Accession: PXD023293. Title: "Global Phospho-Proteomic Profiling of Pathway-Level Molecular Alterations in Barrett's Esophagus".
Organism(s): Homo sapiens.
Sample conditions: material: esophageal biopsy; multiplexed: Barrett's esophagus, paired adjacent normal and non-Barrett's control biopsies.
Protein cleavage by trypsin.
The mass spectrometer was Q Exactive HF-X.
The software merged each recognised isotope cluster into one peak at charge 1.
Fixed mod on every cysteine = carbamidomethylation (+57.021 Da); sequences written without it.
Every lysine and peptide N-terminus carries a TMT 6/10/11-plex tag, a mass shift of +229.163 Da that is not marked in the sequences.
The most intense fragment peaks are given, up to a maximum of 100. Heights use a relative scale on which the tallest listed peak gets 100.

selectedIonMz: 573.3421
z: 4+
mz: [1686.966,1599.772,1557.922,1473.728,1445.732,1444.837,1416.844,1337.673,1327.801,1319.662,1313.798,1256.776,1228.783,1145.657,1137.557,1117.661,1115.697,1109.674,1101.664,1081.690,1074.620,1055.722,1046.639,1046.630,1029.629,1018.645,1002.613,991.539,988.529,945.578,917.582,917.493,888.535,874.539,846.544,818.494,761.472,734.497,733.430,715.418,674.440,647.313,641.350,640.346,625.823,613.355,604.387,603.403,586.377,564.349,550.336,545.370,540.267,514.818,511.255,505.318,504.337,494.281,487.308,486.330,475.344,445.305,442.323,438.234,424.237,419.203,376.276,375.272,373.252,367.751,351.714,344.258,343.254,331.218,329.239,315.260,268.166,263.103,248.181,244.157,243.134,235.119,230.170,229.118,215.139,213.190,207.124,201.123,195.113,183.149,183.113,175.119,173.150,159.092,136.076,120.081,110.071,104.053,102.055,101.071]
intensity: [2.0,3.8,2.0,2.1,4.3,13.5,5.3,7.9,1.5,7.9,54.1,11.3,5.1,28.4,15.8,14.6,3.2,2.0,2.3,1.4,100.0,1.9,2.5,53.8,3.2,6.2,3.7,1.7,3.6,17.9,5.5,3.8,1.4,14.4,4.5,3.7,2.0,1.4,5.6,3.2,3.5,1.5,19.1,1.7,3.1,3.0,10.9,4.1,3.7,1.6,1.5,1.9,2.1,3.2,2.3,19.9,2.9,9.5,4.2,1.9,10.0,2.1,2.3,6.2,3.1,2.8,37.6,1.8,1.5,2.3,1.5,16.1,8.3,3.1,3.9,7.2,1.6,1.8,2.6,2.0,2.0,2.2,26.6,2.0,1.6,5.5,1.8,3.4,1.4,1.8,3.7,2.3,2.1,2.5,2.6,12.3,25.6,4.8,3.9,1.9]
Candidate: FKPNTPIGMLEVEK
Est. probability: 0.99
PTMs: only the fixed ones; Elemental formula: C97[13C]12H179N20[15N]3O27S; Calculated mass: 2289.3375 Da; Precursor mass error: +0.8 ppm; Matched intensity: 32%; Cleavages seen: 9 of 13; Protein match: Cordon-bleu protein-like 1 (COBLL1, Q53SF7); Protein positions: 112-125; Organism: Homo sapiens; Neutral mass: 2289.339 Da
Ions assigned: 376.276 is y1, 505.318 is y2, 604.387 is y3, 733.430 is y4, 734.497 is b2, 367.751 is b2 2+, 1046.639 is b5, 1256.776 is b7, 1313.798 is b8, 1444.837 is b9, 1557.922 is b10, 1686.966 is b11, 487.308 is y2-H2O, 244.157 is y2-H2O 2+, 586.377 is y3-H2O, 715.418 is y4-H2O, 514.818 is b5-H2O 2+, 1018.645 is a5, 1228.783 is a7, 1416.844 is a9, 268.166 is internal PIG, 102.055 is E immonium, 104.053 is M immonium, 120.081 is F immonium, 230.170 is tag ion